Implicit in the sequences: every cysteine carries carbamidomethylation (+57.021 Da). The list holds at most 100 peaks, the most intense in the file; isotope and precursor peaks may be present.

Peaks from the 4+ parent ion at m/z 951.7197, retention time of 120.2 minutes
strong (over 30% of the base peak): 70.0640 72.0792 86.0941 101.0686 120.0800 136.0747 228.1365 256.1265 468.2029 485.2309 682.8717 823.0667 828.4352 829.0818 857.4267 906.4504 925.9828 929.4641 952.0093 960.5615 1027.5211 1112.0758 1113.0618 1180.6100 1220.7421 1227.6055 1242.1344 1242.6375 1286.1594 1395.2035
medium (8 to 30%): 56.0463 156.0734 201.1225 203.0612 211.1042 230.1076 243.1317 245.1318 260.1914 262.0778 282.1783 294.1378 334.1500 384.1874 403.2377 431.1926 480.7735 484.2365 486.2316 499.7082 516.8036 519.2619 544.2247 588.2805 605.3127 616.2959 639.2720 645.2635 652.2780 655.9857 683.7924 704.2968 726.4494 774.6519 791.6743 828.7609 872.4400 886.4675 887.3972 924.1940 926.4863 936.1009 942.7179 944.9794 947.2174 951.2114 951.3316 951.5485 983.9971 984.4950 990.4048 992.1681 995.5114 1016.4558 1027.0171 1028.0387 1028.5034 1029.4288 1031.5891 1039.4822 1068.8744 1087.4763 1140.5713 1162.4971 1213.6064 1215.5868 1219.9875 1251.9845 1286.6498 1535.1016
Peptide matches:
1) (+27.99)-NIQTCLEEAFSPYGISDWNSVFWAPHPGGAAIIK [30%]
Marked peaks: P immonium = 70.0640 | V immonium = 72.0792 | L/I immonium = 86.0941 | F immonium = 120.0800 | Y immonium = 136.0747 | a2+ = 228.1365 | b2+ = 256.1265 | y2+ = 260.1914 | b3+ = 384.1874 | b4-NH3+ = 468.2029 | b4+ = 485.2309 | b4+ isotope = 486.2316 | b5+ = 645.2635 | y13++ = 682.8717 | y8+ = 726.4494 | y23+++ = 828.4352 | y24+++ = 857.4267 | b7+ = 887.3972 | y25+++ = 906.4504 | y17++ = 925.9828 | y17++ isotope = 926.4863 | prec-H2O++++ = 947.2174 | y10+ = 960.5615 | y19++ = 1027.0171 | y19++ isotope = 1027.5211 | y11+ = 1031.5891 | b9+ = 1087.4763 | y21++ = 1112.0758 | y23++ = 1242.1344 | y23++ isotope = 1242.6375

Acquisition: Sample origin: Morus alba. Experimental condition: material: suspension culture cells; extract: total protein, phenol extraction, tryptic digest; time: 48 h. Proteolysis: trypsin. The spectra come from 6550 iFunnel Q-TOF LC/MS, and fragmentation was by CID.